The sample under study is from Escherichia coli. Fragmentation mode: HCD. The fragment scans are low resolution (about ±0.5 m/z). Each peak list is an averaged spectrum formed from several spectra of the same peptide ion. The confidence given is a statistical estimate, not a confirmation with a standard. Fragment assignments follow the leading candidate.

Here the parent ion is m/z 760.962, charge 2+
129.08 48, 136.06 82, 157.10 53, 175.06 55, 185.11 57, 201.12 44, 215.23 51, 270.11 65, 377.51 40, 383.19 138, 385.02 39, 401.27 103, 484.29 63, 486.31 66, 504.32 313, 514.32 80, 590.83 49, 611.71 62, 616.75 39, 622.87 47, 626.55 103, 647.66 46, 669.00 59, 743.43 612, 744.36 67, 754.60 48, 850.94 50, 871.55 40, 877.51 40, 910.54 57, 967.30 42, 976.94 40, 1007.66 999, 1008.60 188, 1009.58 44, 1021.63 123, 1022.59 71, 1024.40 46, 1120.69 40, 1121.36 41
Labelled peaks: y1 +R (175.06) | y5 (626.55) | y6 +K (754.60) | y8 +GV (910.54) | y9 +P (1007.66) | y9^2 (504.32) | y12^2 +DTL (669.00) | b2 +LA (185.11) | b5 +DTL (514.32) | y2-H2O (270.11) | b4-H2O (383.19) | b9-H2O (877.51) | a5 (486.31) | b4 or y3 (401.27) | y9 iso1 (1008.60)
Candidate sequences: {"LADTLPGVKPQLIR": "near certain, 98%"}
Modifications: none; Chemical formula: C69H121N19O19; Calculated monoisotopic mass: 1519.9086 Da; Bond coverage: 6 of 13; From protein: 2-octaprenylphenol hydroxylase (ubiI, P25535); Taxon: Escherichia coli